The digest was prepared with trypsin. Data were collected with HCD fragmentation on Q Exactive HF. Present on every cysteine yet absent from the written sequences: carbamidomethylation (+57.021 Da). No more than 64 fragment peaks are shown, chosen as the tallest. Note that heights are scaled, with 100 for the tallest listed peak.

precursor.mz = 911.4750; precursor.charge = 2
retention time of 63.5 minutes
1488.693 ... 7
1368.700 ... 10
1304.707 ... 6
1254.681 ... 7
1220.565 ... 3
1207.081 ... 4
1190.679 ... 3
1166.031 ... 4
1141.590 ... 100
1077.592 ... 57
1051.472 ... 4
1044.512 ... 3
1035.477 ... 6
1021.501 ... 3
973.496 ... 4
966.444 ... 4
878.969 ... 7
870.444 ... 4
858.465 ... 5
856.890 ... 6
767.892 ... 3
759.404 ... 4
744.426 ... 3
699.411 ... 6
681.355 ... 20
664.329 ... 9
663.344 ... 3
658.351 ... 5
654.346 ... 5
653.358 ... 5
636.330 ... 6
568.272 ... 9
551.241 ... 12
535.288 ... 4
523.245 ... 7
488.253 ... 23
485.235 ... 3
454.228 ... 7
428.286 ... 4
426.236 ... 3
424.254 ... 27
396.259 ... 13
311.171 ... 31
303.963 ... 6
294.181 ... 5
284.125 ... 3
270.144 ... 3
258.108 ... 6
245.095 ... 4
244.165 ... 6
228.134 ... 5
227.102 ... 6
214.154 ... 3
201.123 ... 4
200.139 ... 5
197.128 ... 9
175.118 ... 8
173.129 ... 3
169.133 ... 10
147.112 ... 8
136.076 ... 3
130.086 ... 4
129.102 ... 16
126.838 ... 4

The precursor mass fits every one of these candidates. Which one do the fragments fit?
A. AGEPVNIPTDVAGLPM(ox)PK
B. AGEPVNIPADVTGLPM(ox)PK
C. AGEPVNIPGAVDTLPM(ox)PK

B, AGEPVNIPADVTGLPM(ox)PK. Matching b and y ions: 11 for A, 14 for B and 10 for C.

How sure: 99%
Assignments:
- 147.112: y1
- 244.165: y2
- 488.253: y4
- 658.351: y6
- 759.404: y7
- 858.465: y8
- 973.496: y9
- 1141.590: y11
- 1254.681: y12
- 1368.700: y13
- 258.108: b3
- 454.228: b5
- 568.272: b6
- 681.355: b7
- 129.102: y1-H2O
- 130.086: y1-NH3
- 424.254: y4-CH4SO
- 1077.592: y11-CH4SO
- 1190.679: y12-CH4SO
- 551.241: b6-NH3
- 663.344: b7-H2O
- 664.329: b7-NH3
- 426.236: a5
- 653.358: a7
- 169.133: internal-PV-CO
- 173.129: internal-VT-CO
- 197.128: internal-PV
- 200.139: internal-NI-CO
- 201.123: internal-VT
- 227.102: internal-EP
- 228.134: internal-NI
- 245.095: internal-PM(ox)
- 284.125: internal-GEP
- 311.171: internal-PVN